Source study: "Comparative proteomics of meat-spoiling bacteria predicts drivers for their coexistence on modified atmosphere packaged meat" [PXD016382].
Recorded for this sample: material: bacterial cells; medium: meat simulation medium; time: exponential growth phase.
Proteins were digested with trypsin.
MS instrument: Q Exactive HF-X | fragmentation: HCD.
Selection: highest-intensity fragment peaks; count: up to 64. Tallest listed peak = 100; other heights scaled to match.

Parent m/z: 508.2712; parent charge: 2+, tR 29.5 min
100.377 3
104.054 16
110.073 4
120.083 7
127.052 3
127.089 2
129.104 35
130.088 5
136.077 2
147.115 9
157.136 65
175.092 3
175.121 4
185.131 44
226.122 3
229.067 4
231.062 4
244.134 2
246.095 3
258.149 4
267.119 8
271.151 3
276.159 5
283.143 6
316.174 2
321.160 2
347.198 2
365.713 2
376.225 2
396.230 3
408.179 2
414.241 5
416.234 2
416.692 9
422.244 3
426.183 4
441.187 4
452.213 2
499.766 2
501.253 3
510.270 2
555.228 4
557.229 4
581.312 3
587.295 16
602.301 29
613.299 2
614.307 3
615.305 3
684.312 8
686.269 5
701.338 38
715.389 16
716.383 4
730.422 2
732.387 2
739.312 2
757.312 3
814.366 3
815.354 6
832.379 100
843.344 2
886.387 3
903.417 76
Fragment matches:
y1+ 175.12
y3+ 501.25
y4+ 602.30
y5+ 715.39
y6++ 422.24
b4+ 414.24
b5++ 258.15
y2-NH3+ 321.16
b3-H2O+ 283.14
b4-H2O+ 396.23
imm Y 136.08
Best candidate: GDKITYYR
P(correct): 90%
Alternatives: -
PTMs: none
Calculated mass: 1014.5134 Da
Bonds covered: 5 of 7
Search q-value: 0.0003
Order not fixed by the main ion series: G1-D2